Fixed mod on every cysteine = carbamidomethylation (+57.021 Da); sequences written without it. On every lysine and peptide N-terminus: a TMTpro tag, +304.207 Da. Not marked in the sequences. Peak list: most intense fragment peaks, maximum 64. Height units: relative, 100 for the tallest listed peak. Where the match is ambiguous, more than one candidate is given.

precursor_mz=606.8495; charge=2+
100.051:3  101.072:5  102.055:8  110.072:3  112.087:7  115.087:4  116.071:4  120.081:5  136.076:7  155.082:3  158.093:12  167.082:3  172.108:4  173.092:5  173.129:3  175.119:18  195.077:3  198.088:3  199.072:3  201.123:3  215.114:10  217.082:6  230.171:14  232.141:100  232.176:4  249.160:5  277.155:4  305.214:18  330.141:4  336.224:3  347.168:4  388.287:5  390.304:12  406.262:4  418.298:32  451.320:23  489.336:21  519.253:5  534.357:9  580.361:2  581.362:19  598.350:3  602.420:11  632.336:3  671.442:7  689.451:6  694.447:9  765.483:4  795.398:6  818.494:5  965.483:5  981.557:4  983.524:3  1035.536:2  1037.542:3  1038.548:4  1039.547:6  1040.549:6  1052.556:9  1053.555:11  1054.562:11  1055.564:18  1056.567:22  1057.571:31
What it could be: {"LYIATDGR": "99%"}
Molecular formula: C48[13C]7H90N12[15N]2O16 | Monoisotopic mass: 1211.6835 Da | Mass error: +0.8 ppm | Bonds covered: 7 of 7 | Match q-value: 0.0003 | Precursor neutral mass: 1211.684 Da | Order taken from the database: none
Fragment annotation: y1 175.12, y2 232.14, y3 347.17, y5 519.25, y6 632.34, y7 795.40, b1 418.30, b2 581.36, b3 694.45, b4 765.48, b6 981.56, y1-17 158.09, y2-17 215.11, y3-17 330.14, a1 390.30, internal-AT-18 155.08, internal-AT 173.09, internal-TD-18 199.07, internal-TD 217.08, internal-YI-28 249.16, internal-YI 277.16, Imm-R-17 112.09, Imm-Y 136.08, cleaved tag 305.21

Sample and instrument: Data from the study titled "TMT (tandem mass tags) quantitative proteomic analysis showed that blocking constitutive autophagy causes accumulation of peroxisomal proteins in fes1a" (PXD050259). The specimen is from Arabidopsis thaliana. Nine-day-old seedlings were lysed in SDT buffer, digested with trypsin by FASP, and 100 µg peptides per sample were TMT-labelled. The pooled peptides were fractionated and analysed by LC-MS/MS on a Q Exactive HF. Recorded for this sample: material: seedlings; medium: MS solid medium. Proteins were digested with trypsin. Spectra were acquired by HCD fragmentation; the instrument was Q Exactive HF.